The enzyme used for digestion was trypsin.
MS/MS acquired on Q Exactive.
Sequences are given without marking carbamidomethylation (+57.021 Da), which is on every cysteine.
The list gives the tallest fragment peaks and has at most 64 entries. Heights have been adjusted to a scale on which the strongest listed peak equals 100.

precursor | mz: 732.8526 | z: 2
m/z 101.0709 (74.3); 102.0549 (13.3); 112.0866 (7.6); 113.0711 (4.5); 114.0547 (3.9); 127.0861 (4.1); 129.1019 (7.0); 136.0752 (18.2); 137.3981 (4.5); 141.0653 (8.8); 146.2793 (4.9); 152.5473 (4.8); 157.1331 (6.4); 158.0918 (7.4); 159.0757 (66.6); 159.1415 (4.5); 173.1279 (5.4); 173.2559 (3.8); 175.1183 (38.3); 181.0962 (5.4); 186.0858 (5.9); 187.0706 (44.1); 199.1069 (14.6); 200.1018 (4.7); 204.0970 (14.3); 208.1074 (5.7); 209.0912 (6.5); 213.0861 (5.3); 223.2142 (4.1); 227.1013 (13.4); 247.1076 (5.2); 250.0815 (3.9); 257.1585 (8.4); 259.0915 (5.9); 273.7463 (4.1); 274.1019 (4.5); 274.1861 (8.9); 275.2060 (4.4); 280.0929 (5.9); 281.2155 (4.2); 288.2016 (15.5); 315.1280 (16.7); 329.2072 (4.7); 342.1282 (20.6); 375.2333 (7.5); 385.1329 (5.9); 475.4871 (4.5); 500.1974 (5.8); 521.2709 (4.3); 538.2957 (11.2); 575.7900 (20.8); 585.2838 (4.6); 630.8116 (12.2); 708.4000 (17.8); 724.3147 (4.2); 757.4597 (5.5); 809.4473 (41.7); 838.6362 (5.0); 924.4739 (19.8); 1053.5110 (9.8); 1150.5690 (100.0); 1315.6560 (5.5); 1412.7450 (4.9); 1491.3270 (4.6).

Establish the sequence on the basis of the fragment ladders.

The uncharged mass of the precursor at m/z 732.8526 (2+) is 1463.691 Da.

y series read C-terminus first; origin at water plus a proton (19.018):
y1 175.1183: +156.1005 = R
y2 274.1861: +99.0678 = V
y3 375.2333: +101.0472 = T
y4 538.2957: +163.0624 = Y
y6 708.4000: +170.1043 = a gap that could be A + V, or G + L/I
y7 809.4473: +101.0473 = T
y8 924.4739: +115.0266 = D
y9 1053.5110: +129.0371 = E
y10 1150.5690: +97.0580 = P
Step from the last y ion to MH+: 314.13 = a gap that could be Q + W

For the b series, read from the N-terminus and start from a proton (1.007):
b? 187.0706: +186.0633 = a gap that could be W, or A + D, or E + G
b? 315.1280: +128.0574 = Q

What the steps support is [186.0633]QPEDT[170.1043]YTVR; they leave the rest open.

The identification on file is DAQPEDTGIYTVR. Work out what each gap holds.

Gap 186.0633 -> DA (186.064)
Gap 170.1043 -> GI (170.106)
Total: 1463.689 Da calculated, 1463.691 Da from the precursor.

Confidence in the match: 99%
Matched peaks: y1 = 175.1183, y2 = 274.1861, y3 = 375.2333, y4 = 538.2957, y6 = 708.4000, y7 = 809.4473, y8 = 924.4739, y9 = 1053.5110, y10 = 1150.5690, y10^2+ = 575.7900, b2 = 187.0706, b3 = 315.1280, y1-NH3 = 158.0918, y2-NH3 = 257.1585, y4-NH3 = 521.2709, y11-H2O^2+ = 630.8116, a2 = 159.0757, int. PE-CO = 199.1069, int. AQ = 200.1018, int. PE-H2O = 209.0912, int. PE = 227.1013, int. DTG = 274.1019, int. PED = 342.1282, int. PEDTG = 500.1974, Imm-Q = 101.0709, Imm-E = 102.0549, Imm-R-NH3 = 112.0866, Imm-Y = 136.0752